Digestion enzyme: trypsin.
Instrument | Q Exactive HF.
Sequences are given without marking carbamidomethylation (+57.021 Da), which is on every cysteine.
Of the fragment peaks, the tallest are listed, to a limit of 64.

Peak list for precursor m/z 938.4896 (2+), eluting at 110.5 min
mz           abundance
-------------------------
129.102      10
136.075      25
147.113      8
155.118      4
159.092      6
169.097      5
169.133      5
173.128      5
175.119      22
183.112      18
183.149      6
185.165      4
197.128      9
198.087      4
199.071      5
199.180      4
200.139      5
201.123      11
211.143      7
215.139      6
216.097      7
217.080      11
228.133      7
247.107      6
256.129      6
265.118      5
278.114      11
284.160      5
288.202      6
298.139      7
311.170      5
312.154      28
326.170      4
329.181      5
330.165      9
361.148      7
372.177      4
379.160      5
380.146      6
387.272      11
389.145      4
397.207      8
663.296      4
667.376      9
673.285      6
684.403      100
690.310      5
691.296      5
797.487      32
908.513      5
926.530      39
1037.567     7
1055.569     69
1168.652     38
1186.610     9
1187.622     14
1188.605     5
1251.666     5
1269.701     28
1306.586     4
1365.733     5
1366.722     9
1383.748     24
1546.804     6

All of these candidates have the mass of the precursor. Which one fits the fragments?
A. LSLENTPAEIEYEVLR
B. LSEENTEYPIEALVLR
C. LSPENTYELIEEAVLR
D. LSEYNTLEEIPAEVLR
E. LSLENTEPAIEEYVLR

Choose D, LSEYNTLEEIPAEVLR. Matches among the b and y ions: 4 for A, 6 for B, 4 for C, 13 for D and 4 for E.

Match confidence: confident, 99%
Labelled peaks: 136.075 is immonium Y; 169.097 is PA internal; 173.128 is a2+; 175.119 is y1+; 183.112 is b2-H2O+; 183.149 is IP-CO internal; 197.128 is TL-H2O internal; 198.087 is NT-H2O internal; 199.071 is SE-H2O internal; 201.123 is b2+; 211.143 is IP internal; 215.139 is TL internal; 216.097 is NT internal; 217.080 is SE internal; 278.114 is YN internal; 288.202 is y2+; 298.139 is PAE internal; 311.170 is NTL-H2O internal; 312.154 is b3-H2O+; 329.181 is NTL internal; 330.165 is b3+; 361.148 is YNT-H2O internal; 372.177 is LEE internal; 379.160 is YNT internal; 380.146 is SEY internal; 387.272 is y3+; 397.207 is PAEV internal; 667.376 is y6-NH3+; 684.403 is y6+; 690.310 is b6-H2O+; 691.296 is b6-NH3+; 797.487 is y7+; 908.513 is y8-H2O+; 926.530 is y8+; 1037.567 is y9-H2O+; 1055.569 is y9+; 1168.652 is y10+; 1269.701 is y11+; 1365.733 is y12-H2O+; 1366.722 is y12-NH3+; 1383.748 is y12+; 1546.804 is y13+